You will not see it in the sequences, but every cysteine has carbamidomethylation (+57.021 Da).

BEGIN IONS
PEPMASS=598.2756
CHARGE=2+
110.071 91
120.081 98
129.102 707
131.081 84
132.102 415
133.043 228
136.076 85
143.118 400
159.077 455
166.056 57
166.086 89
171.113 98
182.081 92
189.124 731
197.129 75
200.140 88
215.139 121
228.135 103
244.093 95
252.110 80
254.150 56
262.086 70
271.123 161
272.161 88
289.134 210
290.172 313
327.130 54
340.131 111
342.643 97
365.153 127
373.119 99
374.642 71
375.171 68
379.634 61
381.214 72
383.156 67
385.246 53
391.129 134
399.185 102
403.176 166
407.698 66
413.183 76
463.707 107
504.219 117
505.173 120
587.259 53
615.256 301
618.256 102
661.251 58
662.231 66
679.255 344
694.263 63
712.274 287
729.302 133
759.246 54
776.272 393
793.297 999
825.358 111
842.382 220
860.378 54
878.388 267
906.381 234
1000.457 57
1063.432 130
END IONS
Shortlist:
#1 CKNEM(+15.99)NLTGL | 99%
Chemical formula: C47H82N14O18S2
Mass error: -0.5 ppm
Cleavages seen: 7 of 9
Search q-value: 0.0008
Source protein: Protein MAK16 homolog (C16A3.6, Q18035)
Position in protein: 28-37
Species: Caenorhabditis elegans
Fragment ions: 793.297: b6 | 189.124: y2 | 159.077: internal TG | 132.102: y1 | 776.272: b6-NH3 | 679.255: b5 | 290.172: y3 | 615.256: b5-CH4SO | 878.388: a7 | 906.381: b7 | 133.043: a1 | 842.382: b7-CH4SO | 289.134: b2 | 403.176: b3 | 271.123: b2-H2O | 391.129: internal NEM(+15.99) | 729.302: b6-CH4SO | 215.139: internal LT | 505.173: internal NEM(+15.99)N | 504.219: b8²⁺ | 340.131: b5²⁺ | 228.135: internal NL | 373.119: internal NEM(+15.99)-H2O | 171.113: y2-H2O | 244.093: internal NE | 272.161: y3-H2O | 200.140: internal NL-CO | 131.081: internal TG-CO | 197.129: internal LT-H2O | 262.086: internal M(+15.99)N | 375.171: internal M(+15.99)NL | 662.231: b5-NH3 | 661.251: b5-H2O | 1000.457: b9-CH4SO | 385.246: y4-H2O

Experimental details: The biological material was derived from Caenorhabditis elegans. Conditions of this sample: strain: syp-4::ha(ie29); gfp::cosa-1(meIs8); genotype: HA-tagged SYP-4, GFP-tagged COSA-1; material: meiotic nuclei from germline; time: young adult (48 hours after L1); medium: peptone-enriched nematode growth medium with E. coli OP50; treatment: bait: anti-HA antibody (SYP-4::HA); extract: anti-HA immunoprecipitation, in-gel digestion. Protein cleavage by chymotrypsin.